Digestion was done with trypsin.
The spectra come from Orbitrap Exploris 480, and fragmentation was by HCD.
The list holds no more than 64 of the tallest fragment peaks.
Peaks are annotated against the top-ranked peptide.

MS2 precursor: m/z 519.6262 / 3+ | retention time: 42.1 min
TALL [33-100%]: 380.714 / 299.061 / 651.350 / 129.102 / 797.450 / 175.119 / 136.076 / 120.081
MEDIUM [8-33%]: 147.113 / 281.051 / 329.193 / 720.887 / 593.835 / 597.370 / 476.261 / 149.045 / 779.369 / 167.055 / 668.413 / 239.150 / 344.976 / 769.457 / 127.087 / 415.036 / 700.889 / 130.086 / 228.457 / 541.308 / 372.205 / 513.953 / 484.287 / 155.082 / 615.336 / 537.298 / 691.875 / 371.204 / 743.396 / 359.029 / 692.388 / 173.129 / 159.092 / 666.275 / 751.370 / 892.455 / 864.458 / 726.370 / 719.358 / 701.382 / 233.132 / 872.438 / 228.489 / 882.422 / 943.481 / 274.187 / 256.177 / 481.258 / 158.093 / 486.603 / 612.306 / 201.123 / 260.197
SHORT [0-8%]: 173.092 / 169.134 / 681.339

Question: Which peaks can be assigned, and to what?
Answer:
120.081 b2-NH3++
127.087 internal PG-CO
155.082 internal PG
158.093 y1-NH3
175.119 y1
239.150 b2-NH3
256.177 b2
329.193 y3
371.204 b3
380.714 y6++
476.261 y4
484.287 b4
486.603 y12+++
513.953 p-NH3+++
537.298 y9++
541.308 b9++
593.835 y10++
597.370 b5
615.336 y5-NH3
651.350 y11++
668.413 b6
691.875 b12++
720.887 y12-NH3++
743.396 y6-NH3
769.457 a7
797.450 b7
872.438 y7-NH3
943.481 y8-NH3

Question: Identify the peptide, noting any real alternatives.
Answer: VRDLLAEQRFPGR
Confidence: 0.99
Alternatives: none close